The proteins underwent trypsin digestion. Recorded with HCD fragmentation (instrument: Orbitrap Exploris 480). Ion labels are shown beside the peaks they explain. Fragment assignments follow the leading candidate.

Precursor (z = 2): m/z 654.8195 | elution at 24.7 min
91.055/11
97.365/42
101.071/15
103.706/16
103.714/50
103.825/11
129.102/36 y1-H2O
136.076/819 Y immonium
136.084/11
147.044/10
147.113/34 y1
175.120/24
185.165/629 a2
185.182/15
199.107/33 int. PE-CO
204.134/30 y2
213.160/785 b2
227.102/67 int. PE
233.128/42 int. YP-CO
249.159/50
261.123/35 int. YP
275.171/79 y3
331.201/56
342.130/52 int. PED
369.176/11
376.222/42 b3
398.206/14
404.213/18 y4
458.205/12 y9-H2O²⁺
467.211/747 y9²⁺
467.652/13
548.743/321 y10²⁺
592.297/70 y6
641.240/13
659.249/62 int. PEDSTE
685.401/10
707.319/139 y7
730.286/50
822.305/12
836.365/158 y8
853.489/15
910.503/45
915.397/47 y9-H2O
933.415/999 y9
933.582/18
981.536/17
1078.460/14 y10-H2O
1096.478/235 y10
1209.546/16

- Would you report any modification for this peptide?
  The answer is no.

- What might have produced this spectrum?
  VLYPEDSTEAGK (99%)

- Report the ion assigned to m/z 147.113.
  The ion y1 gives the peak at m/z 147.113; it corresponds to the last residue (K), charge 1+.

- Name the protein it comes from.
  Alpha-1,4 glucan phosphorylase (Pden_4429, A1BAE9), residues 262 to 273.

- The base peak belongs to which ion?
  The peak at m/z 933.415 comes from y9, that is, the last 9 residues (PEDSTEAGK), charge 1+.